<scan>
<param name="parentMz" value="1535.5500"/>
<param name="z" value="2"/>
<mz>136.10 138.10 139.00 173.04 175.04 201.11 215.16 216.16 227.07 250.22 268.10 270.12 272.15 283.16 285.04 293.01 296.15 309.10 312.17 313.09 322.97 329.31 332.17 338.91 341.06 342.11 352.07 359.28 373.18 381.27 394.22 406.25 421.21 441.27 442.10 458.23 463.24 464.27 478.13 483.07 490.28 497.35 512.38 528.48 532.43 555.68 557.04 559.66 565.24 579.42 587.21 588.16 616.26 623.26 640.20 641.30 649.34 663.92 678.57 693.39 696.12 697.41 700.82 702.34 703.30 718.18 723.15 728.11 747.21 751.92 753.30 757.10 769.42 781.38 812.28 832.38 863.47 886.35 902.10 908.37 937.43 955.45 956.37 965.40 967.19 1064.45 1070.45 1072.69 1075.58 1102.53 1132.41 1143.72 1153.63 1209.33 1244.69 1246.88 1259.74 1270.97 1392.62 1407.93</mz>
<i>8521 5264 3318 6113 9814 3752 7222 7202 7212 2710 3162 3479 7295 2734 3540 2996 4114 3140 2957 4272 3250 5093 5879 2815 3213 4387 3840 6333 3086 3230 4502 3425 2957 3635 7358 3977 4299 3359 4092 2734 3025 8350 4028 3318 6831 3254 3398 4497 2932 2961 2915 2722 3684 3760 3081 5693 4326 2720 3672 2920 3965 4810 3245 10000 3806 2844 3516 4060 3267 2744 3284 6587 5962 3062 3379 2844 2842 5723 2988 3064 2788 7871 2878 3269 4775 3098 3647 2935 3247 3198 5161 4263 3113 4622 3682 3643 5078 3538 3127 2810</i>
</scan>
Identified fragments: nothing assigned
Call: no reliable match
Observed mass: 3069.085 Da

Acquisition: Origin (species): Mus musculus. Acquired on Orbitrap Fusion Lumos. Fragment masses are of low resolution, good to about 0.5 m/z.